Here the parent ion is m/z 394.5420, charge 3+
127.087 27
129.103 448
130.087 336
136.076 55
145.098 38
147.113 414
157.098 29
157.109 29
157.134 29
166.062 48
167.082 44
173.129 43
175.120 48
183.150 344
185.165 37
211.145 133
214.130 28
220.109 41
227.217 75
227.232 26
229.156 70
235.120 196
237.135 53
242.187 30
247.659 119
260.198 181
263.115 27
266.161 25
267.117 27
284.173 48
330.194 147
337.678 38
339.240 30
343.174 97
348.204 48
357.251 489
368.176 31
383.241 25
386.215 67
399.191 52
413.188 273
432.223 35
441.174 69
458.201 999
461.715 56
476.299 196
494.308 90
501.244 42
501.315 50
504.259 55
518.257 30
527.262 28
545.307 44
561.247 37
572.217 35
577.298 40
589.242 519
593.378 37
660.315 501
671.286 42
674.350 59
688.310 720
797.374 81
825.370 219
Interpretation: RGEDMVHPLK
ID confidence: confident, 99%
Close rivals: none close
Monoisotopic mass: 1180.6023 Da
Matched intensity: 83%
Bonds covered: 8 of 9
Source protein: DnaJ homolog subfamily A member 2 (dnaja2a, Q7ZUP5)
Residues whose order the peaks leave open: R1-G2
Annotation: 458.20 b(4) | 688.31 b(6) | 589.24 b(5) | 660.32 a(6) | 357.25 y(3) | 129.10 y(1)-H2O | 147.11 y(1) | 183.15 int. PL-CO | 130.09 y(1)-NH3 | 413.19 b(7)++ | 825.37 b(7) | 476.30 y(4)-H2O | 235.12 int. HP | 260.20 y(2) | 211.15 int. PL | 247.66 y(4)++ | 343.17 b(3) | 494.31 y(4) | 797.37 a(7) | 441.17 b(4)-NH3 | 461.72 b(8)++ | 504.26 y(9)-H2O++ | 237.14 int. VH | 348.20 int. HPL | 671.29 b(6)-NH3 | 561.25 a(5) | 593.38 y(5) | 572.22 b(5)-NH3 | 368.18 int. MVH | 518.26 b(9)++ | 339.24 y(3)-H2O | 242.19 y(2)-H2O | 214.13 b(2)

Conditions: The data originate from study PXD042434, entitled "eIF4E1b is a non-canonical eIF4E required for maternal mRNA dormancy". Sample from Danio rerio. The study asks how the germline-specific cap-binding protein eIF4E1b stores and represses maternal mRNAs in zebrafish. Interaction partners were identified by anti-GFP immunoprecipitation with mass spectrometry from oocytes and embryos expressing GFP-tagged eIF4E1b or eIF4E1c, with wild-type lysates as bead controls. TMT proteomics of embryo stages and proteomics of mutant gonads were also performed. Digestion was done with trypsin. Fragmentation type: HCD.